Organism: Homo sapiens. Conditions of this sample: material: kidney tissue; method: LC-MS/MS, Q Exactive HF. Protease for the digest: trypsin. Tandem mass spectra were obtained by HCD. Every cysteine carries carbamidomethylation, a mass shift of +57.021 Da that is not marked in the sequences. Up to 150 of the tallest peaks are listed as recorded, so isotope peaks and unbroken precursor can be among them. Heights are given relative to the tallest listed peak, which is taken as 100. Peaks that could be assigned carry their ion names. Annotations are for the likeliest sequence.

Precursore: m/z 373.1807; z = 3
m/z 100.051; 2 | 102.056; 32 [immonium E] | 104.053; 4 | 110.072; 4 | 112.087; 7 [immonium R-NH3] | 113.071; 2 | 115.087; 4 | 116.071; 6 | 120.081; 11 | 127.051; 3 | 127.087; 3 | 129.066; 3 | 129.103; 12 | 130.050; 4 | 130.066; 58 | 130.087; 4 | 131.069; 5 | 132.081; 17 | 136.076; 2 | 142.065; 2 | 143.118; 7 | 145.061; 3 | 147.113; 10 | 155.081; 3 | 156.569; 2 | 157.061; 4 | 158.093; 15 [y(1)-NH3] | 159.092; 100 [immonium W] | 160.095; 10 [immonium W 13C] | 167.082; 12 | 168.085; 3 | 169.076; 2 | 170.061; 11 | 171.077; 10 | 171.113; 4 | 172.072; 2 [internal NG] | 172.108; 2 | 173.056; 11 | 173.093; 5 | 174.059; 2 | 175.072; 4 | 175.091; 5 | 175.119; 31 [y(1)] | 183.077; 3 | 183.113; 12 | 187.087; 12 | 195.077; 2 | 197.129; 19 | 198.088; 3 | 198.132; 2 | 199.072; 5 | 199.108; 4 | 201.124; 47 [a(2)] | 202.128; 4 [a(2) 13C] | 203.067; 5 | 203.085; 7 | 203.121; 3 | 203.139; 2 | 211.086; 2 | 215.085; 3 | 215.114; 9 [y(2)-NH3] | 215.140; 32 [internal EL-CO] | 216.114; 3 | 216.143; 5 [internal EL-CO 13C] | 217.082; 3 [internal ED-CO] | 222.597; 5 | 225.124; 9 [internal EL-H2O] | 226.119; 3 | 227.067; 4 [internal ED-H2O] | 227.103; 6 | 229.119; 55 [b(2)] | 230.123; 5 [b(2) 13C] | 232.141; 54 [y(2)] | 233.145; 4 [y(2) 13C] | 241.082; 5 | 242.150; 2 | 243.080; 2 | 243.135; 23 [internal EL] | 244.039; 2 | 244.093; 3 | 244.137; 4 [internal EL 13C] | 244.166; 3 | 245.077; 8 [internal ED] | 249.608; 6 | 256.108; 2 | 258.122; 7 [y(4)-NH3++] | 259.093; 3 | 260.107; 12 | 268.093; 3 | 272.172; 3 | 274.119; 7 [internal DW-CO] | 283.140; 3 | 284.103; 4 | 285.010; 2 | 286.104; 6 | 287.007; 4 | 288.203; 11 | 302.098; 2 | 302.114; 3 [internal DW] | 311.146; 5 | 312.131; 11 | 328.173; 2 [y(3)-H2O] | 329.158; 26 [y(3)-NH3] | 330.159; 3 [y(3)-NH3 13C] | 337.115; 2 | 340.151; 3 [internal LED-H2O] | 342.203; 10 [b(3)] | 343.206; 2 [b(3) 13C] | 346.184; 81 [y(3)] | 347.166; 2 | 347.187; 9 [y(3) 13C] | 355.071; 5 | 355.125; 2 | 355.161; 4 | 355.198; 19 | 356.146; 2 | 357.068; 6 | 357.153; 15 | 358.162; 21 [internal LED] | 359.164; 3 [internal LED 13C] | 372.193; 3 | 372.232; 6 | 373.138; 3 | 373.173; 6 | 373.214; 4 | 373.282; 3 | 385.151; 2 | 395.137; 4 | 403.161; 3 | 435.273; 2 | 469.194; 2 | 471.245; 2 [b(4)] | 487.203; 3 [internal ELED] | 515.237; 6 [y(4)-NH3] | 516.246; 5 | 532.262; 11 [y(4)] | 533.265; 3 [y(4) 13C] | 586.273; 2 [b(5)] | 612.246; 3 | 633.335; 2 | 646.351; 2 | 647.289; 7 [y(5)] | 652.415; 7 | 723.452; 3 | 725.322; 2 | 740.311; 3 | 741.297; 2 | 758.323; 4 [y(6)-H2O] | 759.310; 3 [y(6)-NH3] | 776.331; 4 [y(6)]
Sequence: VELEDWNGR
Est. probability: 0.99
Modified residues: none
Elemental formula: C48H72N14O17
Mass error: +0.3 ppm
Share of listed intensity explained: 55%
Cleavages seen: 7 of 8
Protein: Fibrinogen gamma chain (FGG, P02679)
Residues: 274-282
Protein's organism: Homo sapiens
Observed mass: 1116.520 Da
Order taken from the database: V1-E2